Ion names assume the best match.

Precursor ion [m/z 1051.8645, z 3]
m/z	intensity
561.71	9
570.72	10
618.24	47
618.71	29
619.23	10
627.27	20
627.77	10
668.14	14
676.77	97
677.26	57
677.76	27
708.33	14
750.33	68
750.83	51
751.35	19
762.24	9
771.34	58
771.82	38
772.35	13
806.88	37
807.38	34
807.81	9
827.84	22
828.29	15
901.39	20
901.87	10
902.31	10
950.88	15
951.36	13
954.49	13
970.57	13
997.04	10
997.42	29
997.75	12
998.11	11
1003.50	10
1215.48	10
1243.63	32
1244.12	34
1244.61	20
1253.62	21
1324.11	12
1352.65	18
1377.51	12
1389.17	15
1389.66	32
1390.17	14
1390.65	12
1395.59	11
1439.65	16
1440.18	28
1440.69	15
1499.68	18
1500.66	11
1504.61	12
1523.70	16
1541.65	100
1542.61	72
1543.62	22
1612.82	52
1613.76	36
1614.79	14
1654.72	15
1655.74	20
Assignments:
ion	m/z
y5	668.14
b4	708.33
b11++	750.33
y10++	771.34
b12++	806.88
y11++	827.84
y12++	901.39
y13++	950.88
y7	1215.48
b17++	1244.12
b9	1253.62
b18++	1324.11
b10	1352.65
b19++	1389.17
b20++	1440.18
b11	1499.68
b11 iso1	1500.66
b21++	1504.61
y10-H2O	1523.70
y10	1541.65
y10 iso1	1542.61
b12	1612.82
b12 iso1	1613.76
y11	1654.72
y11 iso1	1655.74
Ranking: {"(tmtpro)-AQGFTEDSIVFLPQTDK(tmtpro)C(cam)MTEQ": "99%"}
Explained intensity: 47%; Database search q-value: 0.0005; Neutral mass: 3152.572 Da; Order taken from the database: A1-F4, T5-I9, P13-T15, D16-K17

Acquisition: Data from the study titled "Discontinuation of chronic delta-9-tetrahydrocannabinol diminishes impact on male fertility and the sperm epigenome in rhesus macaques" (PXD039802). This one is from Macaca mulatta. Sample details: run type: fraction series; material: seminal fluid; mixed conditions: pre-THC, moderate THC, heavy THC and post-discontinuation samples plus pooled reference. The protease used was trypsin. The instrument was Orbitrap Fusion. Low-resolution MS/MS; allow 0.5 m/z on fragment masses.